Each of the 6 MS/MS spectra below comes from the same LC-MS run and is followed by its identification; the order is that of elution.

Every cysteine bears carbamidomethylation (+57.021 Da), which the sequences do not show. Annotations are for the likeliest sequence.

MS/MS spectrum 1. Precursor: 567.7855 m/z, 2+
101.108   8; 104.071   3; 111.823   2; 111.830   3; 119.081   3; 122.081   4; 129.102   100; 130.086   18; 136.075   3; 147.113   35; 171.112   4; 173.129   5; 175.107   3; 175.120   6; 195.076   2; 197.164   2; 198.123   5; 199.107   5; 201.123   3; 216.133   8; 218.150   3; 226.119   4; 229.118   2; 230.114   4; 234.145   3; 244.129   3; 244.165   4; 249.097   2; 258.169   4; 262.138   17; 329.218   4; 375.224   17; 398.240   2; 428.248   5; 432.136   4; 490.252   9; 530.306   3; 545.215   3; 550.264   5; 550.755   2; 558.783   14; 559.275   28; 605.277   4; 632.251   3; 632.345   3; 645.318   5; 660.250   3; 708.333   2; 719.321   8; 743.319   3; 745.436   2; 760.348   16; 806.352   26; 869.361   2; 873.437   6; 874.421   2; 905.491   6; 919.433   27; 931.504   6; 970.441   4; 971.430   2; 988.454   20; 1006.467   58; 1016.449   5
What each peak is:
101.11 a1
129.10 y1-18
130.09 y1-17
147.11 y1
173.13 internal SL-28
198.12 b2-18
199.11 b2-17
201.12 internal SL
216.13 b2
229.12 internal DL
244.13 y2-18
262.14 y2
329.22 b3
375.22 y3
398.24 b4-18
432.14 internal SNDD
490.25 y4
558.78 parent-18(2+)
559.28 parent-17(2+)
605.28 y5
645.32 b6
719.32 y6
743.32 b7-17
760.35 b7
806.35 y7
873.44 b8
919.43 y8
970.44 b9-18
971.43 b9-17
988.45 b9
1006.47 y9
Suggested sequence: KSLSNDDLDK
Estimated probability: 99%
Elemental formula: C46H79N13O20
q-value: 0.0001
Source protein: UBX domain-containing protein (Mp_4g19030, A0AAF6BBG3)
Stretches of unproven order: none

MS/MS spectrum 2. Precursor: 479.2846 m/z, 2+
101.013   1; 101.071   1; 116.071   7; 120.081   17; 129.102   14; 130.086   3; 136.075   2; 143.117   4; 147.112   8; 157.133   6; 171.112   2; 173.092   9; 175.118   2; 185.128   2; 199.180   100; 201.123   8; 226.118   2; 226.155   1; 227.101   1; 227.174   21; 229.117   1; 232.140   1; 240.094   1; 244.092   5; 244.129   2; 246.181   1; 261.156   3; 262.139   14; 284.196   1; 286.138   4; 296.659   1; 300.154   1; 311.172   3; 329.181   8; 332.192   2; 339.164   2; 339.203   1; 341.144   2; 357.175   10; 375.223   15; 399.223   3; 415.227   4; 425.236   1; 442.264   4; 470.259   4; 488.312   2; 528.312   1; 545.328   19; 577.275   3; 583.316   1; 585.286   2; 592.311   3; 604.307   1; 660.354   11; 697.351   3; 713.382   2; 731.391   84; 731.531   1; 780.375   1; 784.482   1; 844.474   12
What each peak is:
129.10 y1-18
130.09 y1-17
143.12 internal GL-28
147.11 y1
157.13 internal IA-28
171.11 internal GL
185.13 internal IA
199.18 a2
201.12 internal LD-28
227.17 b2
229.12 internal LD
244.09 internal ADG
244.13 y2-18
262.14 y2
284.20 internal GLL
286.14 internal DGL
300.15 internal IAD
357.18 internal IADG
375.22 y3
399.22 internal DGLL
442.26 a5
470.26 b5
545.33 y5
660.35 y6
713.38 y7-18
731.39 y7
844.47 y8
Suggested sequence: LIADGLLDK
Estimated probability: 99%
Elemental formula: C43H76N10O14
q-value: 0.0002
Stretches of unproven order: none

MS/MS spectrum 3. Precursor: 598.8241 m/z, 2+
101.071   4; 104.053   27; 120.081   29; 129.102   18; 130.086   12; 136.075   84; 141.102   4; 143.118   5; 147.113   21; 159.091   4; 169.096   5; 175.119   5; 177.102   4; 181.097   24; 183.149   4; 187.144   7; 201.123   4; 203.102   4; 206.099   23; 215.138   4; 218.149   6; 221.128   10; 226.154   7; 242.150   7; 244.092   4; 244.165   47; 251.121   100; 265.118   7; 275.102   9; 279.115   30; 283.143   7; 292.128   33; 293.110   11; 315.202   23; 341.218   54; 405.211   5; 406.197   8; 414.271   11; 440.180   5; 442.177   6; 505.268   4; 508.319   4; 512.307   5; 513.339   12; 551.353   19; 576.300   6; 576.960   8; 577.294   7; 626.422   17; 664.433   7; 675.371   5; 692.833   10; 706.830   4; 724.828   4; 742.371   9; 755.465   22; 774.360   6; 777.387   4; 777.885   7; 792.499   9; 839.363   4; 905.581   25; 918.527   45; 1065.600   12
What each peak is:
104.05 imm M
120.08 imm F
129.10 y1-18
130.09 y1-17
136.08 imm Y
141.10 internal AP-28
147.11 y1
169.10 internal AP
226.15 y2-18
244.17 y2
251.12 a2
265.12 internal YE-28
275.10 internal YE-18
279.12 b2
293.11 internal YE
315.20 y3
406.20 internal YEI
414.27 y4
440.18 internal FYE
442.18 b3
505.27 internal YEIV
513.34 y5
626.42 y6
755.47 y7
918.53 y8
1065.60 y9
Suggested sequence: MFYEIVVAPK
Estimated probability: 99%
Elemental formula: C58H89N11O14S
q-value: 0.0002
Stretches of unproven order: none
Further peaks fit a co-eluting peptide: YQIQIPLPPK, charge 2, m/z 598.86; its peaks: b2 292.13, y3 341.22, b3 405.21, y5 551.35, y7 792.50, y8 905.58

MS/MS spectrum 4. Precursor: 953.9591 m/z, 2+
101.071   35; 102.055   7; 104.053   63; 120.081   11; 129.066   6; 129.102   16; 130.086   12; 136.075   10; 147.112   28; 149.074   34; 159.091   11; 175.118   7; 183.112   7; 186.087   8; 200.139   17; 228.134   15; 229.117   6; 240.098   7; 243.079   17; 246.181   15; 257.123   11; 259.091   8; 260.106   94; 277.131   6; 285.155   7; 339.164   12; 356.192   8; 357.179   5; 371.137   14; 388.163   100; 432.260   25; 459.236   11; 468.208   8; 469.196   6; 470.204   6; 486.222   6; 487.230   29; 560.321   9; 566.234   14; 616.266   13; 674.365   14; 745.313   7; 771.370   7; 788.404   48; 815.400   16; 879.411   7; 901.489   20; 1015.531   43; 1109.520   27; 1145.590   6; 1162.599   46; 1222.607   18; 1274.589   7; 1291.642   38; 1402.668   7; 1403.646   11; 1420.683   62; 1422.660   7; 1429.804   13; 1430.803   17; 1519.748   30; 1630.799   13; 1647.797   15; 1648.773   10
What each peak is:
101.07 imm Q
102.06 imm E
104.05 imm M
120.08 imm F
129.10 y1-18
130.09 y1-17
147.11 y1
159.09 imm W
200.14 internal QV-28
228.13 internal QV
229.12 internal VE
243.08 b2-17
246.18 y2
257.12 internal QQ
259.09 internal EE
260.11 b2
339.16 internal QVE-18
356.19 internal QQV
357.18 internal QVE
371.14 b3-17
388.16 b3
432.26 y3
459.24 a4
470.20 b4-17
487.23 b4
560.32 y4
674.37 y5
745.31 b6
771.37 y6-17
788.40 y6
815.40 y13-18(2+)
901.49 y7
1015.53 y8
1162.60 y9
1291.64 y10
1402.67 y11-18
1403.65 y11-17
1420.68 y11
1519.75 y12
1630.80 y13-17
1647.80 y13
Suggested sequence: MQQVEEFNINNQWVK
Estimated probability: 99%
Elemental formula: C84H127N23O26S
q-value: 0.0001
Stretches of unproven order: M1-Q2

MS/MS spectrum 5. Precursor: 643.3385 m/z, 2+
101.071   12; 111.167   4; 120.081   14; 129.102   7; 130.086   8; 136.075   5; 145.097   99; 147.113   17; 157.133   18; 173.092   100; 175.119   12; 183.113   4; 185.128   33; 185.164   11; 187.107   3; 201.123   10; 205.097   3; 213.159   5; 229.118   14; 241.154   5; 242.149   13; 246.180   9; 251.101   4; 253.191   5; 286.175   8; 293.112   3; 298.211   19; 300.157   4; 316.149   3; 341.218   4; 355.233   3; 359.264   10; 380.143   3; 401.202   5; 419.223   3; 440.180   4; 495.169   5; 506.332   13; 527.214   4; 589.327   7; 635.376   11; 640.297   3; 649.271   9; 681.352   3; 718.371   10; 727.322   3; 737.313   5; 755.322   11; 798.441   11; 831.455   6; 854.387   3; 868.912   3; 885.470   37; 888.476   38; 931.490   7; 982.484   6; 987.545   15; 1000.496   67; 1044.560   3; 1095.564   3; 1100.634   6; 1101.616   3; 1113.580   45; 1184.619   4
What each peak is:
120.08 imm F
129.10 y1-18
130.09 y1-17
136.08 imm Y
145.10 a2
147.11 y1
157.13 internal AL-28
173.09 b2
185.13 internal AL
185.16 internal LV-28
201.12 internal LD-28
213.16 internal LV
229.12 internal LD
246.18 y2
251.10 internal SY
286.18 b3
293.11 internal YE
300.16 internal ALD
316.15 internal LDS
359.26 y3
380.14 internal SYE
401.20 b4
440.18 internal YEF
495.17 internal DSYE
506.33 y4
527.21 internal SYEF
635.38 y5
798.44 y6
885.47 y7
982.48 y8-18
1000.50 y8
1095.56 y9-18
1113.58 y9
1184.62 y10
Suggested sequence: TALDSYEFLVK
Estimated probability: 99%
Elemental formula: C60H92N12O19
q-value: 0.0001
Stretches of unproven order: none

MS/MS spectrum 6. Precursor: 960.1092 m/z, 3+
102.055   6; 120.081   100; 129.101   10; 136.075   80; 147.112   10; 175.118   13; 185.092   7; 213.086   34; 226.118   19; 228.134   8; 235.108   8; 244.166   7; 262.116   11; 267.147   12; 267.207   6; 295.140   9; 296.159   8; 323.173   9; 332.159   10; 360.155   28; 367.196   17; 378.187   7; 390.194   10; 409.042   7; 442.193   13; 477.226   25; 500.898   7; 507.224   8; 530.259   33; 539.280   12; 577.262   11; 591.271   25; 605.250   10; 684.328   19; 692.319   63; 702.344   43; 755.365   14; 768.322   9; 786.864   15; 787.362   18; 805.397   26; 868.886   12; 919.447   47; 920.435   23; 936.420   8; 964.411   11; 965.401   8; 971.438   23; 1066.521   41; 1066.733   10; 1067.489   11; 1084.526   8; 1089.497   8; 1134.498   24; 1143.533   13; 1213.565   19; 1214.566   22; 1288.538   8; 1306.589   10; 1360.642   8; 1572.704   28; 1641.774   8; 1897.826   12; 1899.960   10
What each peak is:
102.06 imm E
120.08 imm F
129.10 y1-18
136.08 imm Y
147.11 y1
185.09 internal PD-28
213.09 internal PD
226.12 internal PQ
228.13 internal NI
235.11 internal AY
262.12 internal FN
267.15 internal FF-28
295.14 internal FF
296.16 internal TPP
332.16 internal AYP
360.16 internal PDF
367.20 b4
390.19 y3
442.19 internal PQSE
477.23 y4
507.22 internal PDFF
530.26 internal PPTAY
539.28 b6
591.27 y5
605.25 internal PQSEY
684.33 b7-18
692.32 y6
702.34 b7
786.86 y13(2+)
787.36 y13(2+) 13C
805.40 y7
919.45 y8
1066.52 y9
1143.53 b11
1213.57 y10
1214.57 y10 13C
1306.59 b12
1360.64 y11
1572.70 y13
Suggested sequence: ATPPTAYPQSEYPDFFFNITNSNEK
Estimated probability: 99%
Elemental formula: C132H184N30O43
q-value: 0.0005
Source protein: Chalcone synthase (AXG93_2964s1170, A0A176VIY9)
Stretches of unproven order: A1-P4, T5-A6, P8-E11, P13-D14, N23-E24

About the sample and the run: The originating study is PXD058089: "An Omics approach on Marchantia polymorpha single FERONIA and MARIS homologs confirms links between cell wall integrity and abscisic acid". Organism of origin: Marchantia polymorpha. The sample: run type: fraction series; material: thallus with rhizoids; pooled conditions: Tak-1, Tak-2, Mpfer-1, Mpmri-1; extract: strong cation exchange fractionation; fraction: SCX fraction 6. The protease used was trypsin. Data were collected with HCD fragmentation on Q Exactive Plus.